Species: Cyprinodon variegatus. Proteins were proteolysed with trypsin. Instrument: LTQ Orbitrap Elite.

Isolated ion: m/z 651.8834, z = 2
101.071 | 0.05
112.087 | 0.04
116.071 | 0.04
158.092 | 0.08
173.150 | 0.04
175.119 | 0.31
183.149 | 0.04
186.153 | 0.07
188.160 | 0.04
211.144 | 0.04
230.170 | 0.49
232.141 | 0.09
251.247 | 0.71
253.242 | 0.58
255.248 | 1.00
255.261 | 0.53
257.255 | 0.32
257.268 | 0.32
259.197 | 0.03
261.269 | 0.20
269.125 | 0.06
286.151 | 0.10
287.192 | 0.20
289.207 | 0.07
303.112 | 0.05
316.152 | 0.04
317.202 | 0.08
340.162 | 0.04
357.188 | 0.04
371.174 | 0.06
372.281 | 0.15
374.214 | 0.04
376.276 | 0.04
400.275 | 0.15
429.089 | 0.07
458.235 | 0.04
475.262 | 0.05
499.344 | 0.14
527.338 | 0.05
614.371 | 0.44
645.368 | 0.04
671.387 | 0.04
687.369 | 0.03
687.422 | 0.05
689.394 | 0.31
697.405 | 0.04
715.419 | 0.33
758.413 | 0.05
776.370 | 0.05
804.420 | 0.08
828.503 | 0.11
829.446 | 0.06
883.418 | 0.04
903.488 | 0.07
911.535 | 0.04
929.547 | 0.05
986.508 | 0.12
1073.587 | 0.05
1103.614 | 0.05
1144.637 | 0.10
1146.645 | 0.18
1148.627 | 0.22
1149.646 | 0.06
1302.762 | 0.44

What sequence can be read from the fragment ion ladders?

A precursor at m/z 651.8834 with charge 2+ means a neutral mass of 1301.752 Da.

From the C-terminus, the y series, with water plus one proton (19.018) as its origin:
y1 175.119: +156.101 = R
y3 374.214: +199.095 = a gap consistent with A + Q
y4 475.262: +101.048 = T
y6 689.394: +214.132 = a gap consistent with L/I + T
y7 804.420: +115.026 = D
y8 903.488: +99.068 = V
From the final y ion to the whole peptide (MH+): 399.27 = a gap consistent with A + V, or G + L/I, after taking off the terminal +229.16

From a start of one proton (1.007), the b ions read from the N-terminal end:
b1 287.192: +286.185 = G with the terminal +229.16
b2 400.275: +113.083 = L/I
b3 499.344: +99.069 = V
b4 614.371: +115.027 = D
b5 715.419: +101.048 = T
b6 828.503: +113.084 = L/I
b7 929.547: +101.044 = T
The last b ion falls 355.20 short of MH+ minus water, which corresponds to a stretch of undetermined residues

What the steps support is [TMT6plex]-GLVDTLT(199.095 Da)R; they leave the rest open. L stands for leucine or isoleucine, which have the same mass.

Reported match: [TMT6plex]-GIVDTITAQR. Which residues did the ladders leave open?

199.095 Da is AQ, whose residues add up to 199.096.
Whole peptide: calculated 1301.751 Da, measured 1301.752.

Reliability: 0.99
Annotation: 230.170 -> whole tag | 614.371 -> b4 | 1302.762 -> precursor | 715.419 -> b5 | 689.394 -> y6 | 175.119 -> y1 | 287.192 -> b1 | 400.275 -> b2 | 372.281 -> a2 | 499.344 -> b3 | 828.503 -> b6 | 286.151 -> y2-NH3 | 804.420 -> y7 | 158.092 -> y1-NH3 | 903.488 -> y8 | 929.547 -> b7 | 475.262 -> y4 | 101.071 -> imm. Q | 687.422 -> a5 | 374.214 -> y3 | 112.087 -> imm. R-NH3 | 316.152 -> VDT internal | 671.387 -> y6-H2O | 458.235 -> y4-NH3 | 911.535 -> b7-H2O | 357.188 -> y3-NH3 | 697.405 -> b5-H2O | 259.197 -> a1